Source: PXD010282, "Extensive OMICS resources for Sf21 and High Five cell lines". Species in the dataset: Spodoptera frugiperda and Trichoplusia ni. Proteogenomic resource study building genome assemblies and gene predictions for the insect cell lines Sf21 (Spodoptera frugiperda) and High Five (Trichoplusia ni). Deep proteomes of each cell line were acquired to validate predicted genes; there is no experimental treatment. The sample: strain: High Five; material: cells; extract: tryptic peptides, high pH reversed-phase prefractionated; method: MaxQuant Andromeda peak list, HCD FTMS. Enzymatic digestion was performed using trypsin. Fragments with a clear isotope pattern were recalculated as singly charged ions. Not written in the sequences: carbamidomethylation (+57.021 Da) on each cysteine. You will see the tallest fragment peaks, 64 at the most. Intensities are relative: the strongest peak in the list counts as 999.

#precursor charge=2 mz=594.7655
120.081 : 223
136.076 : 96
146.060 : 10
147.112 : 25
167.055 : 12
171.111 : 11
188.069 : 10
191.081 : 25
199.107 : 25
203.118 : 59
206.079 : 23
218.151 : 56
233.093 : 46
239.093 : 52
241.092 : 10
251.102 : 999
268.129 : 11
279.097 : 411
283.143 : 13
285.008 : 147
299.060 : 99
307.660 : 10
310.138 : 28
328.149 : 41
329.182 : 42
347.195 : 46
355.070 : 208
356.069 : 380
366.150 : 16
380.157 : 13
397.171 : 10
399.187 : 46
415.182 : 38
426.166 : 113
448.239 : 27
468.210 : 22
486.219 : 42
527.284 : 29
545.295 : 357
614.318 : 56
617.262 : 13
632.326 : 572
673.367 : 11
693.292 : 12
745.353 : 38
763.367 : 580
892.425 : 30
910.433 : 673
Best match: DYFMSPTEAK
Posterior probability: 99%
Modified residues: none | Monoisotopic mass: 1187.5169 Da | Precursor error: -0.4 ppm | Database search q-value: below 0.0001 | Neutral mass: 1187.516 Da
Interpreted peaks: 120.081 -> imm F, 136.076 -> imm Y, 147.112 -> y1, 171.111 -> int. PT-28, 199.107 -> int. PT, 218.151 -> y2, 251.102 -> a2, 279.097 -> b2, 307.660 -> y6-18^2, 310.138 -> int. PTE-18, 328.149 -> int. PTE, 329.182 -> y3-18, 347.195 -> y3, 366.150 -> int. FMS, 399.187 -> int. PTEA, 415.182 -> int. SPTE, 426.166 -> b3, 448.239 -> y4, 527.284 -> y5-18, 545.295 -> y5, 614.318 -> y6-18, 632.326 -> y6, 745.353 -> y7-18, 763.367 -> y7, 892.425 -> y8-18, 910.433 -> y8